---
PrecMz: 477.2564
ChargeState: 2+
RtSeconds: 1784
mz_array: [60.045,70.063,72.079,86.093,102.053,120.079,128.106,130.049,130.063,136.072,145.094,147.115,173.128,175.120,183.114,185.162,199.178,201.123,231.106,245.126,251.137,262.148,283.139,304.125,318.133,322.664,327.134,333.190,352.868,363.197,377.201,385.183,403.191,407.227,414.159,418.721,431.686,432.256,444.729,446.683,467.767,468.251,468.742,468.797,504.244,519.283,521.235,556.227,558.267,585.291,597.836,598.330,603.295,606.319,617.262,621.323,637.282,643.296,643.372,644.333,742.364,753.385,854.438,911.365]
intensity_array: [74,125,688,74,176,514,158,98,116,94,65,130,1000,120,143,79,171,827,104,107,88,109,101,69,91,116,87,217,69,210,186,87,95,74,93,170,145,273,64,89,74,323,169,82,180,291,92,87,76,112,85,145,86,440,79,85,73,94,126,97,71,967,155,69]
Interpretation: VTFSSVASR
Posterior probability: 99%
Other possibilities: none found
Formula: C41H68N12O14 | Calculated monoisotopic mass: 952.4978 Da | Error: +0.5 ppm | Bonds covered: 8 of 8 | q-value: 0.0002 | From protein: GBF-interacting protein 1 N-terminal domain-containing protein (L484_013447, W9QL32) | Residues: 214-222
Fragment matches:
* 175.120 = y1
* 262.148 = y2
* 333.190 = y3
* 432.256 = y4
* 519.283 = y5
* 606.319 = y6
* 753.385 = y7
* 377.201 = y7^2
* 854.438 = y8
* 201.123 = b2
* 621.323 = b6
* 245.126 = y2-NH3
* 418.721 = y8-H2O^2
* 183.114 = b2-H2O
* 504.244 = b5-H2O
* 173.128 = a2
* 468.251 = parent-H2O^2
* 468.742 = parent-NH3^2
* 60.045 = immonium S
* 72.079 = immonium V
* 120.079 = immonium F

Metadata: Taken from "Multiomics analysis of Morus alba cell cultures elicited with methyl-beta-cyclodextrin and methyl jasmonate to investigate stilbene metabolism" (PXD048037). The sample derives from Morus alba. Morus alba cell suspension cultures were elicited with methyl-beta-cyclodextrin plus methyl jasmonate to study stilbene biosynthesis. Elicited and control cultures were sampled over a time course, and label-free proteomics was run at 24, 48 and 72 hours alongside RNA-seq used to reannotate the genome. Enzyme: trypsin. Acquisition: CID on 6550 iFunnel Q-TOF LC/MS.